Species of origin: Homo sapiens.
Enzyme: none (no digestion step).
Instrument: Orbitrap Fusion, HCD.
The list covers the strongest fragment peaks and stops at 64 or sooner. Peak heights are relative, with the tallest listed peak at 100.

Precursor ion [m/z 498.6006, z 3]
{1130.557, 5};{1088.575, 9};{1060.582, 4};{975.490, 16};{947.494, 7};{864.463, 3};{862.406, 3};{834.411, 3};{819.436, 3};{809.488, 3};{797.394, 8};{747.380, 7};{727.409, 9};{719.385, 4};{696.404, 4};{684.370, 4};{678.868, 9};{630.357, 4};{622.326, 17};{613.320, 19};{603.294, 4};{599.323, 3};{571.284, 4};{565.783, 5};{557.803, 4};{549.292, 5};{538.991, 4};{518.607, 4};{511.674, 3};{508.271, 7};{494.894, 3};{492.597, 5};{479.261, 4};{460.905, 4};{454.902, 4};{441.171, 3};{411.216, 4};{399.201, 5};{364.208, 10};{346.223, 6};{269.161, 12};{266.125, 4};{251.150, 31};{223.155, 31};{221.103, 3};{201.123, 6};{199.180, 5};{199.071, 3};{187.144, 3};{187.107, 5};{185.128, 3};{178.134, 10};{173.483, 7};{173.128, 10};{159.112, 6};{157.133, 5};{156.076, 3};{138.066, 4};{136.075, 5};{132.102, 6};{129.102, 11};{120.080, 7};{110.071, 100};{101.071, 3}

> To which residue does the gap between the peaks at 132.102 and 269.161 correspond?
The step is 137.059; histidine (H) has residue mass 137.059 and matches it.

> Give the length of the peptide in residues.
The peptide has 12 residues.

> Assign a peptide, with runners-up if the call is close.
HLIDADRIYQHL
Confidence in the match: very strong, 99%

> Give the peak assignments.
101.071 (immonium Q) | 110.071 (immonium H) | 132.102 (y1) | 136.075 (immonium Y) | 223.155 (a2) | 251.150 (b2) | 266.125 (int. QH) | 269.161 (y2) | 346.223 (b3-18) | 411.216 (b7^2+) | 479.261 (b4) | 492.597 (parent-18^3+) | 508.271 (y8^2+) | 549.292 (b9^2+) | 565.783 (y9^2+) | 613.320 (b10^2+) | 622.326 (y10^2+) | 678.868 (y11^2+) | 1130.557 (y9)

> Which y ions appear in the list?
y1, y2, y8, y9, y10 and y11.

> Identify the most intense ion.
The identity of the m/z 110.071 peak is immonium H: the immonium ion of histidine.